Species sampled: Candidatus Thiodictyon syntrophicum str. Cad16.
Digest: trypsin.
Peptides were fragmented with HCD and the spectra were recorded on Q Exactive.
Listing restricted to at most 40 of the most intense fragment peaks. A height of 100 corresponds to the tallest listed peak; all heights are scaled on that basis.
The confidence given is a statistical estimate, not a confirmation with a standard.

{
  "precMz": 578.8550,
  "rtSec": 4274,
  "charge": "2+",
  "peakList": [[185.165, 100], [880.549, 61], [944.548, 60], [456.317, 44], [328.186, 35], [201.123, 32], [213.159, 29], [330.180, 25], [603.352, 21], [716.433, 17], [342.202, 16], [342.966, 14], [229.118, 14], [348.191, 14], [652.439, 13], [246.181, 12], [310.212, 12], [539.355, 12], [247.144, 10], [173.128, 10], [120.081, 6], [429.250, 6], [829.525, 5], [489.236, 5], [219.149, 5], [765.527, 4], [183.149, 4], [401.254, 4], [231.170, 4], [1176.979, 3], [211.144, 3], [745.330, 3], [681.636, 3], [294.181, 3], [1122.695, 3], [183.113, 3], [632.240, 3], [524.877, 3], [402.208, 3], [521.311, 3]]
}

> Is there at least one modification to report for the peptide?
Yes. Present: oxidation on M6.

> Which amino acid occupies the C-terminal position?
The residue is lysine (K).

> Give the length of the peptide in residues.
Residue count: 10.

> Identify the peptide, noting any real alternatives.
- VIDLIM[+15.9949]PIVK (0.99)

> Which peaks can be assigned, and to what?
185.165 (a2), 880.549 (y8-CH4SO), 944.548 (y8), 456.317 (y4), 328.186 (b3), 201.123 (internal ID-CO), 213.159 (b2), 603.352 (y5), 716.433 (y6), 342.202 (internal IDL), 229.118 (internal ID), 652.439 (y6-CH4SO), 246.181 (y2), 310.212 (internal PIV), 539.355 (y5-CH4SO), 829.525 (y7), 489.236 (internal DLIM[+15.9949]), 765.527 (y7-CH4SO), 183.149 (internal PI-CO), 211.144 (internal PI)

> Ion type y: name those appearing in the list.
y2, y4, y5, y6, y7 and y8.